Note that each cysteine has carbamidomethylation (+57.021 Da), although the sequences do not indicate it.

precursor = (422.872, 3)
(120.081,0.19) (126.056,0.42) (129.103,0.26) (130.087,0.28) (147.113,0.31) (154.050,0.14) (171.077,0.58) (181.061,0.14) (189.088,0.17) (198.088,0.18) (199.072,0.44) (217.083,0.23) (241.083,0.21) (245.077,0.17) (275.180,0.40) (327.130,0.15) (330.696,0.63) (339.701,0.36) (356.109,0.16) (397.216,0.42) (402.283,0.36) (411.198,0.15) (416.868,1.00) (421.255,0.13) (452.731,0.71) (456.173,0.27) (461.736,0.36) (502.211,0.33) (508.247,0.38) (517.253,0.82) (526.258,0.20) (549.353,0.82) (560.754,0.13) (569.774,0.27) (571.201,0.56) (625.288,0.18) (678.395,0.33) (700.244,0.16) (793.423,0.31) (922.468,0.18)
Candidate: QSEEDEFRVK
Est. probability: 0.99
Also possible: nothing close
Share of listed intensity explained: 82%
Protein: PALM2-AKAP2 fusion protein (PALM2AKAP2, Q9Y2D5)
Position in protein: 69-78
Organism: Homo sapiens
Precursor neutral mass: 1265.594 Da
Order not shown by the fragments: R8-V9
Peak assignments: Imm-F 120.08; y1-H2O 129.10; y1-NH3 130.09; y1 147.11; int SE-CO 189.09; b2-H2O 198.09; b2-NH3 199.07; int SE 217.08; int ED 245.08; y4++ 275.18; b3-H2O 327.13; y5-H2O++ 330.70; y5++ 339.70; y6++ 397.22; y3 402.28; prec-H2O+++ 416.87; y7-H2O++ 452.73; b4-H2O 456.17; y7++ 461.74; b8-H2O++ 502.21; y8-H2O++ 517.25; y8++ 526.26; y4 549.35; b9++ 560.75; y9++ 569.77; b5-H2O 571.20; y5 678.40; b6-H2O 700.24; y6 793.42; y7 922.47

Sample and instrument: Source species: Homo sapiens. Proteins were subjected to digestion with trypsin. The experiment used HCD for fragmentation.